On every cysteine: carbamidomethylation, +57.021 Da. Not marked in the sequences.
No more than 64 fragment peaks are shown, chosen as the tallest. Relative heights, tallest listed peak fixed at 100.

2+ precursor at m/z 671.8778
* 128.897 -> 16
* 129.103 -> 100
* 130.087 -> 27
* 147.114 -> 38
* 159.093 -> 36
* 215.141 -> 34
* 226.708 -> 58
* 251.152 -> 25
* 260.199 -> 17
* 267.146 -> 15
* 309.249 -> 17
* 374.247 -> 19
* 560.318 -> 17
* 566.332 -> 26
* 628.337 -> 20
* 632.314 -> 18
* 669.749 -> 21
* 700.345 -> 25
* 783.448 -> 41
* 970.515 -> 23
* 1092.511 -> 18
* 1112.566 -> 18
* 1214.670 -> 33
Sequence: KAQNDLIWNIK
Assignment confidence: 99%
Bond coverage: 5 of 10; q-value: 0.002; From protein: Poly [ADP-ribose] polymerase 1 (PARP1, P09874); Location: 239-249; Organism: Homo sapiens; Observed mass: 1341.741 Da; Termini: one end was not made by the enzyme; Stretches of unproven order: A2-I7
Peak annotations:
* 128.897 -> 16 <n/a>
* 129.103 -> 100 <y1-H2O>
* 130.087 -> 27 <y1-NH3>
* 147.114 -> 38 <y1>
* 159.093 -> 36 <imm W>
* 215.141 -> 34 <n/a>
* 226.708 -> 58 <n/a>
* 251.152 -> 25 <n/a>
* 260.199 -> 17 <y2>
* 267.146 -> 15 <n/a>
* 309.249 -> 17 <n/a>
* 374.247 -> 19 <y3>
* 560.318 -> 17 <y4>
* 566.332 -> 26 <n/a>
* 628.337 -> 20 <n/a>
* 632.314 -> 18 <n/a>
* 669.749 -> 21 <n/a>
* 700.345 -> 25 <n/a>
* 783.448 -> 41 <b7>
* 970.515 -> 23 <n/a>
* 1092.511 -> 18 <n/a>
* 1112.566 -> 18 <n/a>
* 1214.670 -> 33 <y10>

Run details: The sample material stems from Homo sapiens. Sample conditions: strain: HEK293T; material: nuclear extract; extract: pull-down with biotinylated G4-containing core promoter DNA; treatment: vehicle (DMSO). The protein sample was treated with trypsin for digestion. MS/MS on Orbitrap Exploris 480, fragmentation by HCD.